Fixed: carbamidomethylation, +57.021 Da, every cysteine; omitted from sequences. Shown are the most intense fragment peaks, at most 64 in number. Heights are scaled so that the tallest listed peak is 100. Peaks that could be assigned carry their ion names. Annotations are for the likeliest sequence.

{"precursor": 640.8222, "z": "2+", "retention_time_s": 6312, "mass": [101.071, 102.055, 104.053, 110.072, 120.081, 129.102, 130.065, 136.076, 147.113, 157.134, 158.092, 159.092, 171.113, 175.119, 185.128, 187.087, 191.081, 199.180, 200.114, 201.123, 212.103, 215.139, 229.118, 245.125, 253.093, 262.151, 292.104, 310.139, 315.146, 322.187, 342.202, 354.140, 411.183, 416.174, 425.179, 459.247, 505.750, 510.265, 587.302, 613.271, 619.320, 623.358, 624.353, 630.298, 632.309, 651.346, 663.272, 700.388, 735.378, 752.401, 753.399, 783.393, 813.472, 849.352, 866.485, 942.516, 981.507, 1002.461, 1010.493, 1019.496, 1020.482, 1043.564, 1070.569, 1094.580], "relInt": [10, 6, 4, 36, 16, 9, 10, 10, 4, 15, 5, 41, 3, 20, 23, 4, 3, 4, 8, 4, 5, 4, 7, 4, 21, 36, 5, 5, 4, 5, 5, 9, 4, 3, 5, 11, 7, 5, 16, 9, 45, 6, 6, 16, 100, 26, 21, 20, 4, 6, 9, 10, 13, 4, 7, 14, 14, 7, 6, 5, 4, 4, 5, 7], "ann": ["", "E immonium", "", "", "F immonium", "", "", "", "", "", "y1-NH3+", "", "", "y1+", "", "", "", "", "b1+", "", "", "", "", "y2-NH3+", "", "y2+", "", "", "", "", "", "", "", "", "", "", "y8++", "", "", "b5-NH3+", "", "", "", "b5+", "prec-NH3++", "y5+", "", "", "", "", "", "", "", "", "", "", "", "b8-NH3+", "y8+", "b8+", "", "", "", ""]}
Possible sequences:
* [Carbamyl]-RAPFDLFESR, good
Modified residues: carbamylation on the N-terminus; Calculated mass: 1279.6309 Da; Precursor error: -0.8 ppm; Share of listed intensity explained: 35%; Cleavages seen: 5 of 9; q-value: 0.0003

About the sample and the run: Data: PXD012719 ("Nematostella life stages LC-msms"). organism=Nematostella vectensis. Protease: trypsin. Precursors were fragmented using HCD; instrument: Q Exactive.